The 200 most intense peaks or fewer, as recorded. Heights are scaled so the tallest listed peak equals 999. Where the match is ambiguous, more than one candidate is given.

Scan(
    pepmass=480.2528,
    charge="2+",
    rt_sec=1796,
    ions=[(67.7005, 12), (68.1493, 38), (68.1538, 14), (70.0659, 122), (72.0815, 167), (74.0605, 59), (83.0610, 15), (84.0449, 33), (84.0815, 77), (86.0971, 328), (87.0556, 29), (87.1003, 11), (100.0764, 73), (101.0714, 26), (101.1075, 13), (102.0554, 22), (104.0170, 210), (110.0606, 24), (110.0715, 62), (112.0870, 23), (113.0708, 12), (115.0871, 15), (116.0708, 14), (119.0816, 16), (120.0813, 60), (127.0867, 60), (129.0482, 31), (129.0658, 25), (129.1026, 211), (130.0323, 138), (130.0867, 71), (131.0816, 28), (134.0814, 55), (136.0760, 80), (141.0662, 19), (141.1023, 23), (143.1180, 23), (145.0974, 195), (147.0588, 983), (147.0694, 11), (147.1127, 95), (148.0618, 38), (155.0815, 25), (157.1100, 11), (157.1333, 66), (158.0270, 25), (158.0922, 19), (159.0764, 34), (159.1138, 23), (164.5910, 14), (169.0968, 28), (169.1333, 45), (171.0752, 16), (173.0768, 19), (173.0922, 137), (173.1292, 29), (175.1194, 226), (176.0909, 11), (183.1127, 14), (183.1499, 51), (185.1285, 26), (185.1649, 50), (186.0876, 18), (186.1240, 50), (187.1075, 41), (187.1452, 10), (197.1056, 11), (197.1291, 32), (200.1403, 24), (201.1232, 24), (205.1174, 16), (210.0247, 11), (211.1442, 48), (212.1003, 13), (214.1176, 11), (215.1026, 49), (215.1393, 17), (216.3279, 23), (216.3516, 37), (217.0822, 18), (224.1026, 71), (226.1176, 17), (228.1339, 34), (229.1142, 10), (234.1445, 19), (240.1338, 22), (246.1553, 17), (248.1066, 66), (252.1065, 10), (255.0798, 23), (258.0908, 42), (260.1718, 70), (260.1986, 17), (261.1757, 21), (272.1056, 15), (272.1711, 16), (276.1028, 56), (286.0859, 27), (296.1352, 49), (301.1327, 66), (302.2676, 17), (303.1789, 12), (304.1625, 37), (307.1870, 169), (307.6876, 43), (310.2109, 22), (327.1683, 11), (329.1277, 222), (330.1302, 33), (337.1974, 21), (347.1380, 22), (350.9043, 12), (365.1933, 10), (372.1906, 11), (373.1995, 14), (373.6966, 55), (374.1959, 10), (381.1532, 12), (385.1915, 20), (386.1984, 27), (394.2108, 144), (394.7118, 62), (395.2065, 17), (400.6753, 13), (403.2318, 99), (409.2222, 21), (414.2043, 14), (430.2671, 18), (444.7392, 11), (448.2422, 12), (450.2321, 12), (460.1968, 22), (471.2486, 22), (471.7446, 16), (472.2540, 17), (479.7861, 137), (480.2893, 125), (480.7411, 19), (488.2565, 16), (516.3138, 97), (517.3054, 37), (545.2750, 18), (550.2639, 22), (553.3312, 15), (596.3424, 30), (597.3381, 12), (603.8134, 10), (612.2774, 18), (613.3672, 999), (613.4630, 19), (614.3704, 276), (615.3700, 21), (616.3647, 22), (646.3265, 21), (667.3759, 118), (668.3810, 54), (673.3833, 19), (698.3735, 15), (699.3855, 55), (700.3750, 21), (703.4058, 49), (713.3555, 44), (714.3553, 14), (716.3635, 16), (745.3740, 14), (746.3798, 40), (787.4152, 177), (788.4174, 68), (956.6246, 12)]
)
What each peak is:
* 175.1194 = y1
* 304.1625 = y2
* 403.2318 = y3
* 516.3138 = y4
* 613.3672 = y5
* 307.1870 = y5²⁺
* 787.4152 = y6
* 394.2108 = y6²⁺
* 444.7392 = y7²⁺
* 173.0922 = b2
* 347.1380 = b3
* 157.1100 = y1-H2O
* 158.0922 = y1-NH3
* 596.3424 = y5-NH3
* 155.0815 = b2-H2O
* 329.1277 = b3-H2O
* 145.0974 = a2
* 471.2486 = precursor-H2O²⁺
* 183.1499 = int PI-CO
* 211.1442 = int PI
* 248.1066 = int TC[Propionamide]-CO
* 258.0908 = int TC[Propionamide]-H2O
* 272.1056 = int C[Propionamide]P
* 276.1028 = int TC[Propionamide]
* 310.2109 = int PIV
* 385.1915 = int C[Propionamide]PI
* 70.0659 = immonium P
* 72.0815 = immonium V
* 74.0605 = immonium T
* 84.0449 = immonium E-H2O
* 86.0971 = immonium L/I
* 102.0554 = immonium E
* 112.0870 = immonium R-NH3
* 87.1003 = immonium L/I M+1
* 307.6876 = y5²⁺ M+1
* 330.1302 = b3-H2O M+1
* 394.7118 = y6²⁺ M+1
* 614.3704 = y5 M+1
* 615.3700 = y5 M+2
* 788.4174 = y6 M+1
Assignment: ATC[Propionamide]PIVER, probability 0.90
Mods: propionamide on C3
Chemical formula: C40H70N12O13S
Calculated mass: 958.4906 Da
Mass error: +0.5 ppm
Bond coverage: 7 of 7
Taxon: Ectocarpus siliculosus
Precursor neutral mass: 958.491 Da

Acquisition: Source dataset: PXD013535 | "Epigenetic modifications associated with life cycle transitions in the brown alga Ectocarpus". The sample was sourced from Ectocarpus siliculosus. Protease used: trypsin. Instrument and fragmentation method: Q Exactive HF-X, HCD.